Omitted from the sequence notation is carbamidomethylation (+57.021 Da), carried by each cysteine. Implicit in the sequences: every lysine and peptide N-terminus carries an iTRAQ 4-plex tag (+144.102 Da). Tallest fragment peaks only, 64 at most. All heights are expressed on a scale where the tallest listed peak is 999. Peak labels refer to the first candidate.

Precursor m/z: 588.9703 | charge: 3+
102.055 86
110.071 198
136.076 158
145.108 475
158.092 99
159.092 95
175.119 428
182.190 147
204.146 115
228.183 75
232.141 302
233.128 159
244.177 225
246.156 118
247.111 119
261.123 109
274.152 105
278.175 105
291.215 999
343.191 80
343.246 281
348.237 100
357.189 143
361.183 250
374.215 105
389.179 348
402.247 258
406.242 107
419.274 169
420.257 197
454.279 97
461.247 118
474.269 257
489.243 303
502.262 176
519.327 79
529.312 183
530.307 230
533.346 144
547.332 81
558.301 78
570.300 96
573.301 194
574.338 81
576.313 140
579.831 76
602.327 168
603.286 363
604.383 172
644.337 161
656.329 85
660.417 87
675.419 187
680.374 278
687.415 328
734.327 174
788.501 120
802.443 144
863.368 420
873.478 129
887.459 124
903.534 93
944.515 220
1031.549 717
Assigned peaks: 291.215 [y1 +K], 419.274 [y2 +Q], 547.332 [y3 +Q], 660.417 [y4 +I], 603.286 [b4], 734.327 [b5 +M], 863.368 [b6 +E], 402.247 [y2-NH3], 530.307 [y3-NH3], 573.301 [y8-NH3(2+)], 102.055 [immonium E], 145.108 [whole tag]
Best candidate: QQSDMELEIQQK [99%]
Modifications: only the fixed ones
Molecular formula: C68[13C]6H125N19[15N]2O26S
Mass error: -4.3 ppm
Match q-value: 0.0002
From protein: Isoleucine--tRNA ligase, mitochondrial (Iars2, Q8BIJ6)
Organism: Mus musculus
Stretches of unproven order: Q1-D4, L7-E8

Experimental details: The material is from Mus musculus. Conditions of this sample: material: sperm; itraq mix: Cmtm4 knockout and wild type. Digestion: trypsin. The measurements were made on Q Exactive.